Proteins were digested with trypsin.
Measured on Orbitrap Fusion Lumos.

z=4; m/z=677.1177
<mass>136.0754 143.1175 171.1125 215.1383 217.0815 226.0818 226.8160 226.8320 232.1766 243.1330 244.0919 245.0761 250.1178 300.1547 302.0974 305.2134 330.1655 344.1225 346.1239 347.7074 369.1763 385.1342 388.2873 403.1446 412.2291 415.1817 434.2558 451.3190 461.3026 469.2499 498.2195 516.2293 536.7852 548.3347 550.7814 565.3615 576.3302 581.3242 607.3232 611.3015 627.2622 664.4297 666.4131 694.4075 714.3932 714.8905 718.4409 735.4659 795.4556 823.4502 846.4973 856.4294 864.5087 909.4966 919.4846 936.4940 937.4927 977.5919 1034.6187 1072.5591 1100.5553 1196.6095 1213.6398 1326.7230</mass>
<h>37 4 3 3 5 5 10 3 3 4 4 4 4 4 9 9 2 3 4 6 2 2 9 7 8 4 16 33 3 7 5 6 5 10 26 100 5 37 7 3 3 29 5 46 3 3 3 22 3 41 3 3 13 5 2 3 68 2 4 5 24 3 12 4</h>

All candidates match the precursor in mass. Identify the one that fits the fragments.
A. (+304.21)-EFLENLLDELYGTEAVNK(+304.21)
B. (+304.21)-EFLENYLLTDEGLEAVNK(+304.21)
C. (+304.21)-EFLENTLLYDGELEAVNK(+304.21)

B

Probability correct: 0.99
Fragment assignments:
136.0754,immonium Y
143.1175,internal GL-28
171.1125,internal GL
215.1383,internal LT
217.0815,internal TD
226.0818,internal EN-18
243.1330,internal LE
244.0919,internal EN
245.0761,internal DE
300.1547,internal EGL
302.0974,internal DEG
305.2134,tag ion
330.1655,internal LTD
346.1239,internal TDE
403.1446,internal TDEG
415.1817,internal DEGL
434.2558,b1
451.3190,y1
548.3347,y2-17
565.3615,y2
581.3242,b2
664.4297,y3
666.4131,a3
694.4075,b3
718.4409,y4-17
735.4659,y4
795.4556,a4
823.4502,b4
846.4973,y5-18
864.5087,y5
909.4966,a5
919.4846,b5-18
937.4927,b5
977.5919,y6
1034.6187,y7
1072.5591,a6
1100.5553,b6
1196.6095,b7-17
1213.6398,b7
1326.7230,b8